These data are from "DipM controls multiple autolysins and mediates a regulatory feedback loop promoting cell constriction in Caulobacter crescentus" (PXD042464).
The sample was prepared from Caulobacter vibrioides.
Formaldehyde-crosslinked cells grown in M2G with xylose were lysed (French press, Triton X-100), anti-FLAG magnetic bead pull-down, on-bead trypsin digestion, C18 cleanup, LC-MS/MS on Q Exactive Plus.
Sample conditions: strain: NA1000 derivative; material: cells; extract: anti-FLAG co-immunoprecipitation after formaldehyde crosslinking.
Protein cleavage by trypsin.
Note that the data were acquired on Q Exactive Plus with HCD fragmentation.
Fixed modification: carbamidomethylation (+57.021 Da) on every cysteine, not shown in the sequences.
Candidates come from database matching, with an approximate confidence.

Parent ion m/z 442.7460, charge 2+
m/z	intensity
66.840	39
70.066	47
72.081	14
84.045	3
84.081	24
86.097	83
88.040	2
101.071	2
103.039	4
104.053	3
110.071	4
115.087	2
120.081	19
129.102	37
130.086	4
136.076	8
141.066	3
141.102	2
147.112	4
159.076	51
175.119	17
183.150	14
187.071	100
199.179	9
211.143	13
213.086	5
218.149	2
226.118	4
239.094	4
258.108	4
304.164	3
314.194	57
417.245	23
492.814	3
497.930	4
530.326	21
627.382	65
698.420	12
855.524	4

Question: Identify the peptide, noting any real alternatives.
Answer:
1. DAAPLLER [confident]

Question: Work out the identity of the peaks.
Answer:
175.119 y1 +R
304.164 y2 +E
417.245 y3 +L
530.326 y4 +L
627.382 y5 +P
314.194 y5^2
698.420 y6 +A
187.071 b2 +DA
258.108 b3 +A
88.040 a1
159.076 a2
183.150 int PL-28
211.143 int PL
70.066 Imm-P
84.045 Imm-E-18
86.097 Imm-L/I

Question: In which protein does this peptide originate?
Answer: Glutamate synthase [NADPH] large chain (gltB, A0A0H3CDU5), residues 1247 to 1254.